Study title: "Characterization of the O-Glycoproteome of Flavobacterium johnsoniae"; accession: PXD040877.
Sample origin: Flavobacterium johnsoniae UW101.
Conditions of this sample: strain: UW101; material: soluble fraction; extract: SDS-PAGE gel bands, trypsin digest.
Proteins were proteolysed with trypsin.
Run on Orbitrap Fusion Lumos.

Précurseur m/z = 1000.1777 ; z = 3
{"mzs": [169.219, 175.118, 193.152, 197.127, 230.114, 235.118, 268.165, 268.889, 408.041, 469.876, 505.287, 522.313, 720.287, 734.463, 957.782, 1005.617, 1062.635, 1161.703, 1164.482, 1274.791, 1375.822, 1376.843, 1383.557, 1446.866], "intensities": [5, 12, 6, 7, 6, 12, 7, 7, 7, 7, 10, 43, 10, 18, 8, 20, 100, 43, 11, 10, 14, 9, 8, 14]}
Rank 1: EGISKEEMMEAM[Oxidation]GIATLVGGTIVIPHLR (leaning) / EGISKEEM[Oxidation]MEAMGIATLVGGTIVIPHLR (doubtful) / EGISKEEMM[Oxidation]EAMGIATLVGGTIVIPHLR (doubtful)
Protein match: Alkylhydroperoxidase like protein, AhpD family (Fjoh_0284, A5FNA7)
Position in protein: 75-102
Taxon: Flavobacterium johnsoniae
Measured neutral mass: 2997.511 Da
Annotation, assuming the first: 175.118 y1, 235.118 int(PH), 505.287 y4-NH3, 522.313 y4, 720.287 b13 2+, 734.463 y6, 1005.617 y9, 1062.635 y10, 1161.703 y11, 1164.482 b10, 1274.791 y12, 1375.822 y13, 1446.866 y14